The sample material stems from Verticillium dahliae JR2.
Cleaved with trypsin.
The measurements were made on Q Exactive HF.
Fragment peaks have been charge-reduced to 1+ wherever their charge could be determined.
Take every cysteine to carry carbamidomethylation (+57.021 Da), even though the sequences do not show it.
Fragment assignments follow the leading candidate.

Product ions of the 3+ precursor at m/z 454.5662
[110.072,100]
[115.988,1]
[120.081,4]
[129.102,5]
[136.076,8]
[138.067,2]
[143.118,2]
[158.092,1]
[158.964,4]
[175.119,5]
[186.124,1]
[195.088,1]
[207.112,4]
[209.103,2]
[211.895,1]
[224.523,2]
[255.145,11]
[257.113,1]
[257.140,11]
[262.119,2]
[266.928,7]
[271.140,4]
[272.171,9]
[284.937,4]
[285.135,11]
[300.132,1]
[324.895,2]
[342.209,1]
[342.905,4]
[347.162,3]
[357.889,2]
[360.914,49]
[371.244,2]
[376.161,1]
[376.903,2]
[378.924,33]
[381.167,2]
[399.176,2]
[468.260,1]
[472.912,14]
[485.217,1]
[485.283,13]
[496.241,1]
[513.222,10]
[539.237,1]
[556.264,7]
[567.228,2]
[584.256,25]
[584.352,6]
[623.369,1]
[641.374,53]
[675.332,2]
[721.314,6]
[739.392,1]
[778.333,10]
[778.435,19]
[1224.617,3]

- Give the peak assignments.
  * 175.119 = y1
* 272.171 = y2
* 371.244 = y3
* 186.124 = y3(2+)
* 485.283 = y4
* 584.352 = y5
* 641.374 = y6
* 778.435 = y7
* 1224.617 = y11
* 285.135 = b2
* 399.176 = b3
* 513.222 = b4
* 257.113 = b4(2+)
* 584.256 = b5
* 721.314 = b6
* 778.333 = b7
* 158.092 = y1-NH3
* 255.145 = y2-NH3
* 468.260 = y4-NH3
* 381.167 = b3-H2O
* 567.228 = b5-NH3
* 257.140 = a2
* 556.264 = a5
* 195.088 = int. HG
* 209.103 = int. AH
* 262.119 = int. FN
* 271.140 = int. GVN
* 300.132 = int. NNA
* 376.161 = int. FNN
* 110.072 = H immonium
* 120.081 = F immonium

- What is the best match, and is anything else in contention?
  HFNNAHGVNVPR
Certainty: very strong

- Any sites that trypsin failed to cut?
  Zero.

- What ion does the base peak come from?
  What appears at m/z 110.072 is H immonium, namely the immonium ion of histidine.

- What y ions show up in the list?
  y1, y2, y3, y4, y5, y6, y7 and y11.

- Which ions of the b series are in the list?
  b2, b3, b4, b5, b6 and b7.